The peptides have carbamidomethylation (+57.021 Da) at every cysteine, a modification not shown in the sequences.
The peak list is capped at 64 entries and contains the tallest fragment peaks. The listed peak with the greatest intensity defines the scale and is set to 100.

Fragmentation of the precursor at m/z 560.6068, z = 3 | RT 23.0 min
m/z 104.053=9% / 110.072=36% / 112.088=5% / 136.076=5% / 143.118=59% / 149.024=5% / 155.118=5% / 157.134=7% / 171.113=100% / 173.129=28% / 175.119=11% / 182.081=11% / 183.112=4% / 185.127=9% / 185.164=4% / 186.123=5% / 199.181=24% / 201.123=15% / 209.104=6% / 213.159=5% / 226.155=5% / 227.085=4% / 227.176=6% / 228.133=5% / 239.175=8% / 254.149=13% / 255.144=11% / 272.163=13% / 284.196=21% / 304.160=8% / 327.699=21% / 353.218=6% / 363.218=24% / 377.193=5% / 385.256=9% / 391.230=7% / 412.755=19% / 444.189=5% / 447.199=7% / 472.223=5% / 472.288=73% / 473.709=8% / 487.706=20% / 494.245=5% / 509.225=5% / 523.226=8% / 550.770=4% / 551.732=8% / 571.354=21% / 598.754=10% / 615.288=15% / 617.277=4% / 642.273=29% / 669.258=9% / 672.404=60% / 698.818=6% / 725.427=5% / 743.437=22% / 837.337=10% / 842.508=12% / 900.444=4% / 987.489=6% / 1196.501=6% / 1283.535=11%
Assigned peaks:
- 182.081: y1 +Y
- 447.199: y4 +HAG
- 615.288: y6 +PA
- 1196.501: y13
- 598.754: y13(2+)
- 1283.535: y14 +S
- 642.273: y14(2+)
- 698.818: y15(2+) +I
- 171.113: b2 +VA
- 284.196: b3 +L
- 143.118: a2
- 377.193: int(PAHA)
- 110.072: imm. H
- 136.076: imm. Y
Top hit: VALISGGGSGHEPAHAGY
Probability: 0.85
Other contenders: nothing close
Modifications: none; Precursor mass error: -4.6 ppm; Bonds covered: 7 of 17; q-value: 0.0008; Observed mass: 1678.799 Da; Termini: one end was not made by the enzyme

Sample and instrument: Protease: trypsin. Instrument: Q Exactive HF, HCD.